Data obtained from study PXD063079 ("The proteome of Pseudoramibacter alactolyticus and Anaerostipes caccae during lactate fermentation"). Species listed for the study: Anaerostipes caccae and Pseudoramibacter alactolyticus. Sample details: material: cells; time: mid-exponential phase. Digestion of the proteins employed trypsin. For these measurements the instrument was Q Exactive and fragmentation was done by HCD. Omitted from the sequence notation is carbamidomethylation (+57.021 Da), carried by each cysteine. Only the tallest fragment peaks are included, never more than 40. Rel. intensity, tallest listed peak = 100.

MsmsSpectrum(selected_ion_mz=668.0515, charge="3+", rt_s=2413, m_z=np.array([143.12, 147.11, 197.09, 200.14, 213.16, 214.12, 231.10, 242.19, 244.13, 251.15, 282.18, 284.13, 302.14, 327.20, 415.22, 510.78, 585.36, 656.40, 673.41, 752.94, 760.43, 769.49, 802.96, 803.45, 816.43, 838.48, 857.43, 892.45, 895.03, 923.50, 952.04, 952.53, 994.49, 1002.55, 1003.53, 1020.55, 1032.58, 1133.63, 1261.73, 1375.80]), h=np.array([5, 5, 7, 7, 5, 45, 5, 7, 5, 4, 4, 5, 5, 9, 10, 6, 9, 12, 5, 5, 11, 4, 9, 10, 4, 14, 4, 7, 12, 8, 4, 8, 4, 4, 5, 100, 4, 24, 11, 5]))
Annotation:
y1+ +K	147.11
y5+	673.41
y6+ +S	760.43
y7+ +Y	923.50
y8+ +P	1020.55
y8++	510.78
y9+ +I	1133.63
y10+ +K	1261.73
y13++ +TEL	802.96
y14++ +A	838.48
y15++ +I	895.03
y16++ +N	952.04
b2+ +VN	214.12
b3+ +I	327.20
y3-NH3++	200.14
y8-H2O+	1002.55
y8-NH3+	1003.53
b2-NH3+	197.09
int TE	231.10
int LK	242.19
int ATE-H2O	284.13
int ATE	302.14
int IATE	415.22
Sequence: VNIATELKIPYSQELRK
ID confidence: very strong, 99%
Elemental formula: C90H152N24O27
Monoisotopic mass: 2001.1259 Da
Matched intensity: 76%
Protein: tagatose-bisphosphate aldolase (gatY, B0MEG7)
Protein's organism: Anaerostipes caccae